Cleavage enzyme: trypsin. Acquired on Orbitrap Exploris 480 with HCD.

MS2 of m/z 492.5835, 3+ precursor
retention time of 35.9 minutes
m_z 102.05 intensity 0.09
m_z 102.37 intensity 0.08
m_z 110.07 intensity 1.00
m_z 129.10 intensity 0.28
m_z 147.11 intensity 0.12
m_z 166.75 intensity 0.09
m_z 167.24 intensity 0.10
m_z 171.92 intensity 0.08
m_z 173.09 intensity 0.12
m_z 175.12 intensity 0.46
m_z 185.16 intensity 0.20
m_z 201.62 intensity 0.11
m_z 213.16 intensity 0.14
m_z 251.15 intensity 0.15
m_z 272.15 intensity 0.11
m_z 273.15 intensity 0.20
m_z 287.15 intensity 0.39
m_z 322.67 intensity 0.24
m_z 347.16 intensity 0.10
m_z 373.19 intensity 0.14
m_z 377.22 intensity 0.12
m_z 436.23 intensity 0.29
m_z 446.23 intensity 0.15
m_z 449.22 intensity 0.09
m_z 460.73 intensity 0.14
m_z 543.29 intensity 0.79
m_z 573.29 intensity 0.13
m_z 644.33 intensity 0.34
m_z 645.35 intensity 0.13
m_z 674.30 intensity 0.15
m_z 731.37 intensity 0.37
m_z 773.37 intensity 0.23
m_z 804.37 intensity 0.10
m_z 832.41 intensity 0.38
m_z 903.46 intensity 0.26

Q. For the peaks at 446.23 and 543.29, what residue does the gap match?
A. Delta = 97.06; match: proline (P) (residue mass 97.05).

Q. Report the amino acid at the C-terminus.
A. It is arginine (R).

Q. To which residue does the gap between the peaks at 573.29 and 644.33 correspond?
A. For a gap of 71.04, the match is alanine (A), with residue mass 71.04.

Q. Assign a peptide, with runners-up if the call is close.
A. HLNAHATSTPVGDR
Reliability: secure
Also possible: -

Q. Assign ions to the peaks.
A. [(175.12, "y1"), (347.16, "y3"), (446.23, "y4"), (543.29, "y5"), (272.15, "y5^2"), (731.37, "y7"), (903.46, "y9"), (251.15, "b2"), (436.23, "b4"), (573.29, "b5"), (287.15, "b5^2"), (644.33, "b6"), (322.67, "b6^2"), (373.19, "b7^2"), (832.41, "b8"), (173.09, "int AT"), (110.07, "immonium H")]

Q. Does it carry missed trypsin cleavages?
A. The peptide contains none.